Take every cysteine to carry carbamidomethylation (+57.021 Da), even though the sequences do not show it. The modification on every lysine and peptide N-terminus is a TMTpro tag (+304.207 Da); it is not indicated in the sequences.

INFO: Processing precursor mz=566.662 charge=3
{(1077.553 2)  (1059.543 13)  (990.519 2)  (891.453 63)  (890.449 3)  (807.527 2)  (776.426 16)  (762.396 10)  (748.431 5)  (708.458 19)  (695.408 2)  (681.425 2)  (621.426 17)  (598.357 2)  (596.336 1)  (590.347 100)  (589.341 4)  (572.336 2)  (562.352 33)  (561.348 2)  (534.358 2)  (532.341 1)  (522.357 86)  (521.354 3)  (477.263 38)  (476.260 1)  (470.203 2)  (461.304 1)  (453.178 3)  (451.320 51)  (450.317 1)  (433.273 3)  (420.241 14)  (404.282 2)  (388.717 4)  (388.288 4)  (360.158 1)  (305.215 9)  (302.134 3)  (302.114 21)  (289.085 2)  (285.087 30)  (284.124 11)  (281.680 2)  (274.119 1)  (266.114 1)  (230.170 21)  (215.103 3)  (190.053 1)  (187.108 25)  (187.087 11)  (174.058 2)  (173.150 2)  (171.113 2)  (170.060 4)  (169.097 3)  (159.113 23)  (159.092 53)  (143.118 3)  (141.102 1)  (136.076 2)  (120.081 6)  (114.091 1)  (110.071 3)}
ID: DGIWDVSVAK (prob. 99%)
Modified residues: only the fixed ones; Backbone bonds with an ion: 9 of 9; Protein match: WD repeat-containing protein 37 (WDR37, Q9Y2I8); Organism: Homo sapiens
Peak annotations: 590.347: b3 | 522.357: y2 | 891.453: b5 | 159.092: W immonium | 451.320: y1 | 477.263: b2 | 562.352: a3 | 187.108: int(VS) | 159.113: int(VS-28) | 302.114: int(WD) | 708.458: y4 | 621.426: y3 | 776.426: b4 | 420.241: b1 | 1059.543: b7-18 | 284.124: int(DVS-18) | 305.215: tag ion | 748.431: a4 | 169.097: int(VS-18) | 215.103: int(DV) | 143.118: int(GI-28) | 302.134: int(DVS) | 990.519: b6 | 171.113: int(GI) | 1077.553: b7 | 807.527: y5 | 572.336: b3-18 | 274.119: int(WD-28)

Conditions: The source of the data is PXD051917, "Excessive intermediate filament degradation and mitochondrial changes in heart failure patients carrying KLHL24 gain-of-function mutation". The sample is from Homo sapiens. The sample was digested using trypsin. For these measurements the instrument was Orbitrap Exploris 480 and fragmentation was done by HCD.